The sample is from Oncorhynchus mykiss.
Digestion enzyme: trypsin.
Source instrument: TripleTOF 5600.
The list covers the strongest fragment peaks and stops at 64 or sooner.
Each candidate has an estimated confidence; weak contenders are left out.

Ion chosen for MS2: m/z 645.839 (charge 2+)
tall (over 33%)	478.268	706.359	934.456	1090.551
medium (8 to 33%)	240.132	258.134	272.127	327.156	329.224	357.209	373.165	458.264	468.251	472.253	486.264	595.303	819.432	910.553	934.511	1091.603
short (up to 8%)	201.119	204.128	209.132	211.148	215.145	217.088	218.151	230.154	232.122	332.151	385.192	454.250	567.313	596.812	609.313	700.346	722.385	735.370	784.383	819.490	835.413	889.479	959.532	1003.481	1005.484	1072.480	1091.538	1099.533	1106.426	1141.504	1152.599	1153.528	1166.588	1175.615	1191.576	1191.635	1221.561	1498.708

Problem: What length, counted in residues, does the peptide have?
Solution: Its length is 12 residues.

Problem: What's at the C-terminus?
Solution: Lysine, symbol K.

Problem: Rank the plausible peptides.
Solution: VTGVDIPMPYAK - 99%

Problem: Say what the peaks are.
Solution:
706.359 → y6
478.268 → y4
934.456 → y8
1090.551 → y10
240.132 → b3-H2O
819.432 → y7
357.209 → b4
567.313 → b6-H2O
218.151 → y2
609.313 → y5
230.154 → a3

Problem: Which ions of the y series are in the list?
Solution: y2, y4, y5, y6, y7, y8 and y10.